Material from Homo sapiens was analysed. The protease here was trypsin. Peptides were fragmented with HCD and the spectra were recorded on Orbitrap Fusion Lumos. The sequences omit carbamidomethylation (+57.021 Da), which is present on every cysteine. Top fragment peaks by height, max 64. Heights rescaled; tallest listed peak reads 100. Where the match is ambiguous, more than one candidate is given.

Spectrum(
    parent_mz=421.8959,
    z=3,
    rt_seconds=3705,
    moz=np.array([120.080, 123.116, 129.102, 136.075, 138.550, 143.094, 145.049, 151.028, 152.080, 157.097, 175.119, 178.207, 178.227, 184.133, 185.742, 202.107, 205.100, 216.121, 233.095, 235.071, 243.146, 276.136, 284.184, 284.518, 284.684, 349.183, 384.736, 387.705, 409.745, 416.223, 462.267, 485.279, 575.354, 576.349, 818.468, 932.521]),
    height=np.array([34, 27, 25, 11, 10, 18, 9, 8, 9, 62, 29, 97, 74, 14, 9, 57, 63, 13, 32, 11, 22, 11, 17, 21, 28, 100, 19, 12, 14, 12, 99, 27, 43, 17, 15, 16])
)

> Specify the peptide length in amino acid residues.
The peptide is 10 residues long.

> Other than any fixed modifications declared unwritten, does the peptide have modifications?
Reportable modification: yes; a diglycine remnant of ubiquitin on K5.

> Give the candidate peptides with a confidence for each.
- TMVDK[GG]LLSSR - almost certain

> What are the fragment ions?
  175.119 y1+
  205.100 a2+
  233.095 b2+
  349.183 y3+
  416.223 p-NH3+++
  462.267 y4+
  575.354 y5+
  932.521 y7+

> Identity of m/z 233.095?
The ion at m/z 233.095 is b2+, corresponding to the first 2 residues (TM), charge 1+.

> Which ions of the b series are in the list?
b2.

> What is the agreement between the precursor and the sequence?
m/z (calc) = 421.8957; error = +0.5 ppm.